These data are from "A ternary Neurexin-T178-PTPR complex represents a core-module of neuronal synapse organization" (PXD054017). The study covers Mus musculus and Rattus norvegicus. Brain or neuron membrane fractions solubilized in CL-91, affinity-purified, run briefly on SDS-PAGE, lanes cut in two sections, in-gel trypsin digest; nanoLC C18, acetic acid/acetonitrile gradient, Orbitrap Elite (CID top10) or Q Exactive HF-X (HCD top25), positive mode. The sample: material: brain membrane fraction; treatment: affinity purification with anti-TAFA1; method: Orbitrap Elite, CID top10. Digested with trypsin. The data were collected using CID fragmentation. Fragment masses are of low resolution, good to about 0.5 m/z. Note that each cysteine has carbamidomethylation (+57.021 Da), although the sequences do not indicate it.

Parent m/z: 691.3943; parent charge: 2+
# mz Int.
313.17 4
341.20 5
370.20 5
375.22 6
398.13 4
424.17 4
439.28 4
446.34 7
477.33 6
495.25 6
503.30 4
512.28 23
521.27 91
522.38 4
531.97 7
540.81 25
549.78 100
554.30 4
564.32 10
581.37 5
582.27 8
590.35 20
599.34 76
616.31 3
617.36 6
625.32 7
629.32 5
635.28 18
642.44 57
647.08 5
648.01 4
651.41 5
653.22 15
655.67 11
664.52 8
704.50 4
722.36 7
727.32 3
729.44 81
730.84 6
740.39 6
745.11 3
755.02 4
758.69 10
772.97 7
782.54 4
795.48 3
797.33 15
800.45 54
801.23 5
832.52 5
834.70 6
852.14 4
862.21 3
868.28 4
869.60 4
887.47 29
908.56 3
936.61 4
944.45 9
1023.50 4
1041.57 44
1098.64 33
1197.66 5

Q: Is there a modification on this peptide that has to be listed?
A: Negative.

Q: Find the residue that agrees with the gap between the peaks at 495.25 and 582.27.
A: The match is serine (S): gap 87.02, residue mass 87.03.

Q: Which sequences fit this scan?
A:
#1 ALVGPGSASPVASIR (high, 99%)

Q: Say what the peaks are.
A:
313.17 a4
341.20 b4
375.22 y3
446.34 y4
477.33 b6-H2O
495.25 b6
512.28 y11-H2O++
521.27 y11++
540.81 y12-H2O++
549.78 y12++
554.30 a7
564.32 b7-H2O
582.27 b7
590.35 y13-H2O++
599.34 y13++
635.28 b8-H2O
642.44 y6
653.22 b8
722.36 b9-H2O
729.44 y7
740.39 b9
782.54 y8-H2O
800.45 y8
887.47 y9
908.56 a11
936.61 b11
944.45 y10
1023.50 y11-H2O
1041.57 y11
1098.64 y12
1197.66 y13

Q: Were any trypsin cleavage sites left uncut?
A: It has none.

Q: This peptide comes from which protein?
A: Voltage-gated inwardly rectifying potassium channel KCNH2 (Kcnh2, O35219, Mus musculus), residues 233 to 247.

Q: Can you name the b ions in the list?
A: b4, b6, b7, b8, b9 and b11.

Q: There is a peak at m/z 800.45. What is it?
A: The m/z 800.45 peak is y8, meaning the last 8 residues (ASPVASIR), charge 1+.